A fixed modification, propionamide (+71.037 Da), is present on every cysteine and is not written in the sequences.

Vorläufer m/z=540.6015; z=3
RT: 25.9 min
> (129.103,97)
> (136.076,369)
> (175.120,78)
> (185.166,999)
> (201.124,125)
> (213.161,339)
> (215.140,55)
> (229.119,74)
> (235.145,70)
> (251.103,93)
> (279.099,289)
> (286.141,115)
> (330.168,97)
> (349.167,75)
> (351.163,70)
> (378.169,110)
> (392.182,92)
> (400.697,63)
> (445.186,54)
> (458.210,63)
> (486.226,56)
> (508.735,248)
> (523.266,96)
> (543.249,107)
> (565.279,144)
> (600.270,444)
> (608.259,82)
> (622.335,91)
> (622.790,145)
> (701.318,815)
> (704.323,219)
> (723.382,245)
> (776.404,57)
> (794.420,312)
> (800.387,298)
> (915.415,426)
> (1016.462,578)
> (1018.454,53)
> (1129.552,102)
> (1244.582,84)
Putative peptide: IVYDITDVTGGHCR
ID confidence: 99%
Modified residues: only the fixed ones | Chemical formula: C69H110N20O23S | Theoretical neutral mass: 1618.7773 Da | Explained intensity: 84% | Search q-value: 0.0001 | Residues whose order the peaks leave open: I1-V2
Annotated peaks:
* 136.076 = imm(Y)
* 175.120 = y1
* 185.166 = a2
* 201.124 = int. VT
* 213.161 = b2
* 215.140 = int. IT
* 229.119 = int. DI
* 251.103 = int. YD-CO
* 279.099 = int. YD
* 330.168 = int. DIT
* 349.167 = y2
* 351.163 = y6 2+
* 378.169 = int. VYD
* 392.182 = y7-NH3 2+
* 400.697 = y7 2+
* 458.210 = y8 2+
* 486.226 = y3
* 508.735 = y9 2+
* 543.249 = y4
* 565.279 = y10 2+
* 600.270 = y5
* 622.790 = y11 2+
* 701.318 = y6
* 704.323 = y12 2+
* 800.387 = y7
* 915.415 = y8
* 1016.462 = y9
* 1129.552 = y10
* 1244.582 = y11

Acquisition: Sample origin: Desulfofundulus sp. TPOSR. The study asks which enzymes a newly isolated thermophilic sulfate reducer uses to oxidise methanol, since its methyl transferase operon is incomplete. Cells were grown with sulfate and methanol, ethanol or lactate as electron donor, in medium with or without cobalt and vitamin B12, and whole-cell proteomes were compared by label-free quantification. Sample details: strain: TPOSR (DSM 110707); genome: GCF_011393055.1; material: cells; treatment: lactate (20 mM) as electron donor; time: mid-exponential phase. Cleaved with trypsin. Fragment spectra were generated by HCD and measured on Orbitrap Exploris 480.